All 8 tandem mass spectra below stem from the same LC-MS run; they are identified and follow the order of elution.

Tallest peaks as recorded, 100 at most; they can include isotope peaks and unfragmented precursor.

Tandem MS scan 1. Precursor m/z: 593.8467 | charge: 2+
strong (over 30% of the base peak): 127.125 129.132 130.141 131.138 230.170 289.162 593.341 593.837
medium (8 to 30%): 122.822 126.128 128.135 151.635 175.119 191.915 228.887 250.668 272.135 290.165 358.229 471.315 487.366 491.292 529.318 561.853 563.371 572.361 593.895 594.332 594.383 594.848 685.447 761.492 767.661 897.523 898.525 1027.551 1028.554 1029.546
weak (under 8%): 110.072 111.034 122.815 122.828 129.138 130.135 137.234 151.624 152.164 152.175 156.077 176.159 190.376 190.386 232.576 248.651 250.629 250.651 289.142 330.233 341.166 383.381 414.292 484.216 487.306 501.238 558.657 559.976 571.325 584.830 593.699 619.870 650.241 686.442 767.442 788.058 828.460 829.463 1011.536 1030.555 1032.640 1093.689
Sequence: (+229.16)-QITLPDNR picked at isotope +1
Posterior probability: 99%
Theoretical neutral mass: 1184.6716 Da
Assigned peaks: reporter ion = 126.128, reporter ion = 127.125, reporter ion = 128.135, reporter ion = 129.132, reporter ion = 129.138, reporter ion = 130.135, reporter ion = 130.141, reporter ion = 131.138, y1 = 175.119, cleaved tag = 230.170, y2-NH3 = 272.135, y2 = 289.162, y2 iso1 = 290.165, a1 = 330.233, b1 = 358.229, b2 = 471.315, y4-NH3 = 484.216, y4 = 501.238, b3 = 572.361, prec-NH3^2 = 584.830, prec^2 = 593.341, prec^2 iso1 = 593.837, b4 = 685.447, y7 = 828.460, y7 iso1 = 829.463, b6 = 897.523, b6 iso1 = 898.525

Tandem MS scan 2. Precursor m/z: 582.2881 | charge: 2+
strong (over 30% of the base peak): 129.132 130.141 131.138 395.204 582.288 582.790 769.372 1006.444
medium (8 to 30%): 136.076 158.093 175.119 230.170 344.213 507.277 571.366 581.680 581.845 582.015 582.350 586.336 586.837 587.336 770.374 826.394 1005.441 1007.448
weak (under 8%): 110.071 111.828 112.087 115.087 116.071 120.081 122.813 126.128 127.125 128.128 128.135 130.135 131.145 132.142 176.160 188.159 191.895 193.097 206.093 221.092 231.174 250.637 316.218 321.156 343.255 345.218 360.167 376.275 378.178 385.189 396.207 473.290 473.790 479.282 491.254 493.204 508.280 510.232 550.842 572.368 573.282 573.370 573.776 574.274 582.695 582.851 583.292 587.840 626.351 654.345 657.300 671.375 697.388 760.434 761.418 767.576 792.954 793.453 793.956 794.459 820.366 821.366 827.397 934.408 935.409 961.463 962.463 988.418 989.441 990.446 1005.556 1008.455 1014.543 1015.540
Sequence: (+229.16)-NYFN(+0.98)GYR
Posterior probability: 99%
Theoretical neutral mass: 1162.5610 Da
Assigned peaks: imm(R-NH3) = 112.087, imm(F) = 120.081, reporter ion = 126.128, reporter ion = 127.125, reporter ion = 128.128, reporter ion = 128.135, reporter ion = 129.132, reporter ion = 130.135, reporter ion = 130.141, reporter ion = 131.138, reporter ion = 131.145, reporter ion iso1 = 132.142, imm(Y) = 136.076, y1-NH3 = 158.093, y1 = 175.119, int. GY-CO = 193.097, int. GY = 221.092, cleaved tag = 230.170, cleaved tag iso1 = 231.174, a1 = 316.218, y2-NH3 = 321.156, b1 = 344.213, b1 iso1 = 345.218, y3-NH3 = 378.178, y3 = 395.204, y3 iso1 = 396.207, a2 = 479.282, y4-NH3 = 493.204, b2 = 507.277, b2 iso1 = 508.280, y4 = 510.232, prec-H2O^2 = 573.282, prec-NH3^2 = 573.776, prec-NH3^2 iso1 = 574.274, prec^2 = 582.288, prec^2 iso1 = 582.790, prec^2 iso2 = 583.292, a3 = 626.351, b3 = 654.345, y5 = 657.300, b4 = 769.372, b4 iso1 = 770.374, y6 = 820.366, y6 iso1 = 821.366, b5 = 826.394, b5 iso1 = 827.397

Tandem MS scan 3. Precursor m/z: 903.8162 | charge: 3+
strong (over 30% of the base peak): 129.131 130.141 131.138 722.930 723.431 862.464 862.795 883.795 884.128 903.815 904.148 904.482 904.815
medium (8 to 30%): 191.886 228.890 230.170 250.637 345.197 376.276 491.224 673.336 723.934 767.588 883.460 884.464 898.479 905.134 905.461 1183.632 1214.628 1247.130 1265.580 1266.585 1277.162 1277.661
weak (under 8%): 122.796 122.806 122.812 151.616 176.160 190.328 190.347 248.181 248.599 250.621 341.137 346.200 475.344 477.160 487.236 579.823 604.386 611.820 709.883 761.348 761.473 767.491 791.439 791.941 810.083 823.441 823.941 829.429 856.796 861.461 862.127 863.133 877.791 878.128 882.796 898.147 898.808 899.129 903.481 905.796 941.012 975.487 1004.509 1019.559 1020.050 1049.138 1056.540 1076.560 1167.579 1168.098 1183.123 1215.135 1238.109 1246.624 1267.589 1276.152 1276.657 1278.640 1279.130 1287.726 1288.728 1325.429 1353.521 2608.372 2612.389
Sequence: (+229.16)-N(+0.98)NVDGVYSADPNK(+229.16)DTNAVK(+229.16)
Posterior probability: 85%
Also possible: anything else, probability 15%
Theoretical neutral mass: 2708.4226 Da
Assigned peaks: reporter ion = 129.131, reporter ion = 130.141, reporter ion = 131.138, cleaved tag = 230.170, b1 = 345.197, b1 iso1 = 346.200, y1 = 376.276, y2 = 475.344, b4 = 673.336, y9^2 = 722.930, y9^2 iso1 = 723.431, y9^2 iso2 = 723.934, y5 = 761.473, b6 = 829.429, prec-NH3^3 = 898.147, prec-NH3^3 iso1 = 898.479, prec-NH3^3 iso2 = 898.808, prec^3 = 903.815, prec^3 iso1 = 904.148, prec^3 iso2 = 904.482, prec^3 iso3 = 904.815, y13^2 = 941.012, y16^2 = 1076.560, b18^2 = 1167.579, y18^2 = 1183.123, y18^2 iso1 = 1183.632, b10 = 1265.580, b10 iso1 = 1266.585, b10 iso2 = 1267.589

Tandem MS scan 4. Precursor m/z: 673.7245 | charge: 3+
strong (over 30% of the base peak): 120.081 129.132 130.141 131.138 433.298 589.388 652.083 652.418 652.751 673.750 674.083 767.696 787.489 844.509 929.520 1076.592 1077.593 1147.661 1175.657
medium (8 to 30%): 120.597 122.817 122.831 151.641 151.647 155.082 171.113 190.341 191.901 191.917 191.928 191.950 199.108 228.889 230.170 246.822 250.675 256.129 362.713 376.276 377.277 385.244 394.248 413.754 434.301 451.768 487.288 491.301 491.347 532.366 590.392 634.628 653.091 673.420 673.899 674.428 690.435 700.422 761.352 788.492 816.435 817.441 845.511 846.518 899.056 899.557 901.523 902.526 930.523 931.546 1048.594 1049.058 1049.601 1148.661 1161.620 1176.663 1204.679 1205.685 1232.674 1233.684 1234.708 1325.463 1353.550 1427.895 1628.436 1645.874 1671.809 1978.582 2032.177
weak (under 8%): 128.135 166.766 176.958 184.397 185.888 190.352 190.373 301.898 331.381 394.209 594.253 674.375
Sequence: TGRPIGSFLFVGPTGVGK(+229.16)
Posterior probability: 99%
Theoretical neutral mass: 2018.1516 Da
Assigned peaks: imm(F) = 120.081, reporter ion = 128.135, reporter ion = 129.132, reporter ion = 130.141, reporter ion = 131.138, int. GP = 155.082, int. IG = 171.113, int. PT = 199.108, cleaved tag = 230.170, int. GPT = 256.129, y1 = 376.276, y1 iso1 = 377.277, y6-H2O^2 = 385.244, y6^2 = 394.248, y7-H2O^2 = 413.754, y2 = 433.298, y2 iso1 = 434.301, y3 = 532.366, y4 = 589.388, y4 iso1 = 590.392, y5 = 690.435, y6 = 787.489, y6 iso1 = 788.492, b8 = 816.435, b8 iso1 = 817.441, y7 = 844.509, y7 iso1 = 845.511, y7 iso2 = 846.518, a9 = 901.523, a9 iso1 = 902.526, b9 = 929.520, b9 iso1 = 930.523, a10 = 1048.594, a10 iso1 = 1049.601, b10 = 1076.592, b10 iso1 = 1077.593, a11 = 1147.661, a11 iso1 = 1148.661, b11 = 1175.657, b11 iso1 = 1176.663, a12 = 1204.679, a12 iso1 = 1205.685, b12 = 1232.674, b12 iso1 = 1233.684

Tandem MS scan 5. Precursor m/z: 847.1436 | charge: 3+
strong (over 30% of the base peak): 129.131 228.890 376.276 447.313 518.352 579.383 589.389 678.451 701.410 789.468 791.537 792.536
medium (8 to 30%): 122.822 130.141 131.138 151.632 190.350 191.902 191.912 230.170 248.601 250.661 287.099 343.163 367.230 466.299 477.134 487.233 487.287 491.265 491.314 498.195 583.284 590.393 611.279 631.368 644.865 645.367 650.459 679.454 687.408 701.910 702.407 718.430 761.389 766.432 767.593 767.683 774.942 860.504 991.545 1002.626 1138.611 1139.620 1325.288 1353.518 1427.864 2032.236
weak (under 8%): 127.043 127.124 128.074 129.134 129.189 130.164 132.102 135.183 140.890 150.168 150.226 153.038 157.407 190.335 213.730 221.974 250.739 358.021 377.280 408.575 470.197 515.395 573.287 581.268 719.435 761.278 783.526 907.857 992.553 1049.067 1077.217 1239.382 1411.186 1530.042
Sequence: (+229.16)-HVIVLPNN(+0.98)GNIFMAAEAAAK(+229.16)
Posterior probability: 85%
Also possible: (+229.16)-HVIVLPNNGN(+0.98)IFMAAEAAAK(+229.16), probability 10%
The doubt is over which residue is modified.
Theoretical neutral mass: 2538.4034 Da
Assigned peaks (best match): reporter ion = 127.124, reporter ion = 129.131, reporter ion = 129.134, reporter ion = 130.141, reporter ion = 131.138, cleaved tag = 230.170, int. NN(+0.98)G = 287.099, int. AAEA = 343.163, b1 = 367.230, y1 = 376.276, y1 iso1 = 377.280, y2 = 447.313, b2 = 466.299, int. PNN(+0.98)GN = 498.195, y3 = 518.352, b3 = 579.383, y4 = 589.389, y4 iso1 = 590.393, int. PNN(+0.98)GNI = 611.279, b10^2 = 644.865, b10^2 iso1 = 645.367, a4 = 650.459, b4 = 678.451, b4 iso1 = 679.454, b11^2 = 701.410, b11^2 iso1 = 701.910, b11^2 iso2 = 702.407, y5 = 718.430, y5 iso1 = 719.435, b12-NH3^2 = 766.432, b12^2 = 774.942, y6 = 789.468, b5 = 791.537, b5 iso1 = 792.536, y7 = 860.504, y8 = 991.545, y8 iso1 = 992.553, b7 = 1002.626, y9 = 1138.611, y9 iso1 = 1139.620

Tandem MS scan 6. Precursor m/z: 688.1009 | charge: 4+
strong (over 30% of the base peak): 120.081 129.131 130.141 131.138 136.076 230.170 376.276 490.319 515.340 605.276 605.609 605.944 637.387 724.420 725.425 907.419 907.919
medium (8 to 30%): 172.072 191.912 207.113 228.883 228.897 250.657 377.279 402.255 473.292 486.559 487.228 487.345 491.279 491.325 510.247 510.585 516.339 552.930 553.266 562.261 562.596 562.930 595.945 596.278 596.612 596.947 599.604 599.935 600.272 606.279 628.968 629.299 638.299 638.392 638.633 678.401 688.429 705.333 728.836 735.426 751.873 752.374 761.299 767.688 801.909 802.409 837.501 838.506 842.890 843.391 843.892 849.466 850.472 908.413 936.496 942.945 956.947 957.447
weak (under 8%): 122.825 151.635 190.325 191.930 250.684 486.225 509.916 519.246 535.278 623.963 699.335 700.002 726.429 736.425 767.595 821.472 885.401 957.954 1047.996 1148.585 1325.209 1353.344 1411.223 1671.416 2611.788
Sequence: (+229.16)-ATIYGNSPDVGNVEEVLSFNK(+229.16) and a calcium ion in place of two protons (+37.947 Da), position not fixed by the fragments
Posterior probability: 90%
Assigned peaks: imm(F) = 120.081, reporter ion = 129.131, reporter ion = 130.141, reporter ion = 131.138, imm(Y) = 136.076, int. GN = 172.072, cleaved tag = 230.170, y1 = 376.276, y1 iso1 = 377.279, b2 = 402.255, y2-NH3 = 473.292, a3 = 487.345, y2 = 490.319, y2 iso1 = 491.325, b3 = 515.340, b3 iso1 = 516.339, y3 = 637.387, y3 iso1 = 638.392, b4 = 678.401, y4 = 724.420, y4 iso1 = 725.425, y4 iso2 = 726.429, b5 = 735.426, b5 iso1 = 736.425, y11^2 = 751.873, y11^2 iso1 = 752.374, a6 = 821.472, y5 = 837.501, y5 iso1 = 838.506, b6 = 849.466, b6 iso1 = 850.472, b7 = 936.496, b9 = 1148.585

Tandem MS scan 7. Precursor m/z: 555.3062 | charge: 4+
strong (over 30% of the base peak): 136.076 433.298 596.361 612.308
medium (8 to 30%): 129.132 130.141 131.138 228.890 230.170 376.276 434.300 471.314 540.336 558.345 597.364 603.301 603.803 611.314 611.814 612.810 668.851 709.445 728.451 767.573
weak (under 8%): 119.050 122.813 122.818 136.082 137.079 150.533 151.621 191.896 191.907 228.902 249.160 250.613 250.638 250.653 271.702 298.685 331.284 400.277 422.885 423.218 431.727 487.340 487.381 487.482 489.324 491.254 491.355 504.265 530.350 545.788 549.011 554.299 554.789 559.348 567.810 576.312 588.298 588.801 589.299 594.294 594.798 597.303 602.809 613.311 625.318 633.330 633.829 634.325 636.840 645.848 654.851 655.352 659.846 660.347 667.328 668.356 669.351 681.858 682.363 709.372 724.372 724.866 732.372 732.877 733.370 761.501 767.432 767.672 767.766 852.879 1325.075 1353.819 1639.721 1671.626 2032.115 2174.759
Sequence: (+229.16)-VAASIGLTADDLELYGK(+229.16) plus an aluminium ion in place of three protons (+23.958 Da), site not determined
Posterior probability: 90%
Assigned peaks: reporter ion = 129.132, reporter ion = 130.141, reporter ion = 131.138, imm(Y) = 136.076, imm(Y) iso1 = 137.079, cleaved tag = 230.170, y3^2 = 298.685, y1 = 376.276, b2 = 400.277, y5^2 = 431.727, y2 = 433.298, y2 iso1 = 434.300, b3 = 471.314, a4 = 530.350, b4-H2O = 540.336, y7^2 = 545.788, b4 = 558.345, b4 iso1 = 559.348, y8-H2O^2 = 594.294, y8-H2O^2 iso1 = 594.798, y3 = 596.361, y3 iso1 = 597.364, y8^2 = 603.301, y8^2 iso1 = 603.803, y4 = 709.445, b6 = 728.451

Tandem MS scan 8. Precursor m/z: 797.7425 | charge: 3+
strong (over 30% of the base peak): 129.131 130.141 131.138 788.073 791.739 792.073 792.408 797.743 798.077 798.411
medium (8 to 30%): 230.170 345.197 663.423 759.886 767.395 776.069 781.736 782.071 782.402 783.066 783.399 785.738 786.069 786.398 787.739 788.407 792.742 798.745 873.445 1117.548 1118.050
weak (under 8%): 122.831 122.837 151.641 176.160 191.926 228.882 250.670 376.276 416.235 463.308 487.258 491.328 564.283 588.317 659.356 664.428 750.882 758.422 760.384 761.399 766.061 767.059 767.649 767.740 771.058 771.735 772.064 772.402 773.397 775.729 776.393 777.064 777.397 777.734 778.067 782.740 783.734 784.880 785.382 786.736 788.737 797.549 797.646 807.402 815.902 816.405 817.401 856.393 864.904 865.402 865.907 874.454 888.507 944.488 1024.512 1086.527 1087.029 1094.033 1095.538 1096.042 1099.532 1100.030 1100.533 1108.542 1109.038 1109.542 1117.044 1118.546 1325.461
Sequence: (+229.16)-DATAAVDAVFGSIQDSLSK(+229.16), carrying a calcium ion in place of two protons (+37.947 Da) at an undetermined site
Posterior probability: 90%
Assigned peaks: reporter ion = 129.131, reporter ion = 130.141, reporter ion = 131.138, cleaved tag = 230.170, b1 = 345.197, y1 = 376.276, b2 = 416.235, y2 = 463.308, b4 = 588.317, b5 = 659.356, y4 = 663.423, y4 iso1 = 664.428, y12-H2O^2 = 750.882, b6 = 758.422, y12^2 = 759.886, y12^2 iso1 = 760.384, prec-H2O^3 = 791.739, prec-NH3^3 = 792.073, prec-NH3^3 iso1 = 792.408, prec-NH3^3 iso2 = 792.742, prec^3 = 797.743, prec^3 iso1 = 798.077, prec^3 iso2 = 798.411, prec^3 iso3 = 798.745, y5 = 816.405, y5 iso1 = 817.401, b7 = 873.445, b7 iso1 = 874.454, b8 = 944.488

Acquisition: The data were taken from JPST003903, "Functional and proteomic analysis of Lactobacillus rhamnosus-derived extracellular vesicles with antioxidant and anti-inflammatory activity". The sample material stems from Lacticaseibacillus rhamnosus. The study compares the proteomes of naturally secreted extracellular vesicles (EVs) and artificially generated cell-derived vesicles (CDVs) from a water kefir isolate of Lactobacillus rhamnosus. The vesicle types were also compared in antioxidant and anti-inflammatory cell assays. Six samples were TMT 6-plex labelled and pooled into one LC-MS/MS run. Recorded for this sample: strain: BS-Pro-8 (KCTC 15876BP); material: bacterial vesicles (extracellular vesicles and cell-derived vesicles, pooled); method: TMT 6-plex, nano-LC C18, Orbitrap Exploris 480; tmt channels: extracellular vesicles and cell-derived vesicles. Enzymatic digestion was performed using trypsin. Precursors were fragmented using HCD.